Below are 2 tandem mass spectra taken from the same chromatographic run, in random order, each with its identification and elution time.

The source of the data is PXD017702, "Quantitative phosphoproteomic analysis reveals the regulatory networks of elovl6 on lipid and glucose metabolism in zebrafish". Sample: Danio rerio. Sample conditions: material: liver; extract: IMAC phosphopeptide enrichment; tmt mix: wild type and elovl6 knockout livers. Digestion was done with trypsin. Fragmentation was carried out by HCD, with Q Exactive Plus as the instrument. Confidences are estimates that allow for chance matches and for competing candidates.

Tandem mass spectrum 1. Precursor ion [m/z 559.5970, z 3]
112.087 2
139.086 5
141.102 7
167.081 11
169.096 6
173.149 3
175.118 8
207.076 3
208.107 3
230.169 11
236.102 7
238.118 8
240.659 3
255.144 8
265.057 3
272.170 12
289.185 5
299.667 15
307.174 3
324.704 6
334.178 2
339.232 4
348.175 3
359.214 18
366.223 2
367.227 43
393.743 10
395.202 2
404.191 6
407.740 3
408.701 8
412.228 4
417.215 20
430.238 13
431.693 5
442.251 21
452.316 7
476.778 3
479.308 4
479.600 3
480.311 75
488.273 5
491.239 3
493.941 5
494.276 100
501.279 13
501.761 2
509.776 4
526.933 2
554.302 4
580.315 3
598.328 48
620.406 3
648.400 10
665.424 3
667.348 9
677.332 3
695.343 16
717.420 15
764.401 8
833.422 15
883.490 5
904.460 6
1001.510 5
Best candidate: (tmt)-HLPAS(ph)PS(ph)PAGTPR - 99%
Peak annotations: y1 175.12, y2 272.17, y4 430.24, y5 501.28, y6 598.33, y6++ 299.67, y8++ 431.69, b1 367.23, b2 480.31, b2++ 240.66, b3++ 289.19, b4 648.40, b4++ 324.70, y2-NH3 255.14, y4-H2O 412.23, y6-H2O 580.32, y7-H3PO4 667.35, y7-H3PO4++ 334.18, y8-H3PO4 764.40, b5-H3PO4 717.42, b5-H3PO4++ 359.21, b6-H3PO4++ 407.74, b7-H3PO4++ 491.24, a1 339.23, a2 452.32, a4 620.41, precursor-H3PO4+++ 526.93, internal PA-CO 141.10, internal PA 169.10, internal S(ph)P 265.06, R-NH3 immonium 112.09, tag ion 230.17
RT (min): 23.0

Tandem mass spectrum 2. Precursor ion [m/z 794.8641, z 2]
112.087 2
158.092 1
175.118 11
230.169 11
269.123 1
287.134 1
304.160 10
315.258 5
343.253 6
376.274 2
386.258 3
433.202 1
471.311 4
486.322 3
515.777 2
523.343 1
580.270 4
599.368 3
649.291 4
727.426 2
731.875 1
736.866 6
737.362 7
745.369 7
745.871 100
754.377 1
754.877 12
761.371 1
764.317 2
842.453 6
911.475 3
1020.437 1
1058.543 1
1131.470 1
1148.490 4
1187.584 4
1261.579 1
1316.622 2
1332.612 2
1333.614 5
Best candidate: (tmt)-IQQQDS(ph)FEER - 99%
Peak annotations: y1 175.12, y2 304.16, y3 433.20, y4 580.27, b1 343.25, b2 471.31, b3 599.37, b4 727.43, b5 842.45, y1-NH3 158.09, y2-NH3 287.13, y5-H3PO4 649.29, y6-H3PO4 764.32, y8-H3PO4 1020.44, y9-H3PO4 1148.49, b6-H3PO4 911.48, b7-H3PO4 1058.54, b8-H3PO4 1187.58, b9-H3PO4 1316.62, a1 315.26, precursor-H3PO4++ 745.87, R-NH3 immonium 112.09, tag ion 230.17
RT (min): 23.6